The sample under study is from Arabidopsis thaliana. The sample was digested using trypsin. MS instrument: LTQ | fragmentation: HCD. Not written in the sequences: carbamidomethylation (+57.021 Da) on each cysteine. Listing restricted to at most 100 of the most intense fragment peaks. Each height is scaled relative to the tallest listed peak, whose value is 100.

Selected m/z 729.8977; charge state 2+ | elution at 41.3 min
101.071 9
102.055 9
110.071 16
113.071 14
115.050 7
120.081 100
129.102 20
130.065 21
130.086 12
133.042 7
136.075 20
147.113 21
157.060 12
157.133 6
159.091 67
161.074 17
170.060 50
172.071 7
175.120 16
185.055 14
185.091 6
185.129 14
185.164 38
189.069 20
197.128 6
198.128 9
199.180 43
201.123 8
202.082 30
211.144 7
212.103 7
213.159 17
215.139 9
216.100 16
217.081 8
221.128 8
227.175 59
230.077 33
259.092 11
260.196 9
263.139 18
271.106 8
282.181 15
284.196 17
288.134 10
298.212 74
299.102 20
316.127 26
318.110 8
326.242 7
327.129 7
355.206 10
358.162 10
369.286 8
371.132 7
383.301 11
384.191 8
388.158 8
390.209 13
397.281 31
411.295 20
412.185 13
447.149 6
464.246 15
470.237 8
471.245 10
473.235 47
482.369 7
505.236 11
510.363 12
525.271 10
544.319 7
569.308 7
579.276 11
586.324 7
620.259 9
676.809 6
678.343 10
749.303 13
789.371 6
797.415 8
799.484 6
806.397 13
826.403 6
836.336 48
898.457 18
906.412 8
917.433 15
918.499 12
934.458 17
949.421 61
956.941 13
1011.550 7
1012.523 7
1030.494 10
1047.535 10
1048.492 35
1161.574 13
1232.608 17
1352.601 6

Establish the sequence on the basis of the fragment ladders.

The precursor at m/z 729.8977, charge 2+, has a neutral mass of 1457.781 Da.

y series | from C-terminus | start H2O + H+ (19.018):
y1 175.120: +156.102 = R
y3 390.209: +215.089 = perhaps N + T, or Q + S (order unknown)
y4 505.236: +115.027 = D
y5 620.259: +115.023 = D
y6 749.303: +129.044 = E
y7 836.336: +87.033 = S
y8 949.421: +113.085 = L/I
y9 1048.492: +99.071 = V
y10 1161.574: +113.082 = L/I
y11 1232.608: +71.034 = A
Mass difference, last y ion to MH+: 226.18 = maybe L/I + L/I

b fragments, read from the N-terminus, starting with one proton (1.007):
b2 227.175: +226.168 = maybe L/I + L/I
b3 298.212: +71.037 = A
b4 411.295: +113.083 = L/I
b5 510.363: +99.068 = V

These steps get as far as [226.168]ALVLSEDD[215.089]R, leaving the gaps open. L = Leu or Ile.

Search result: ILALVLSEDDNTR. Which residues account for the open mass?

The gap of 226.168 is IL, calculated 226.168.
The gap of 215.089 is NT, calculated 215.091.
The whole peptide comes to 1457.773 Da, against 1457.781 measured.

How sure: 99%
Fragment matches: {"298.212": "b3", "949.421": "y8", "227.175": "b2", "836.336": "y7", "199.180": "a2", "1048.492": "y9", "397.281": "int LALV", "411.295": "b4", "1232.608": "y11", "284.196": "int ALV", "175.120": "y1", "390.209": "y3", "749.303": "y6", "1161.574": "y10", "510.363": "b5", "383.301": "a4", "505.236": "y4", "620.259": "y5", "102.055": "immonium E", "326.242": "int LVL", "482.369": "a5"}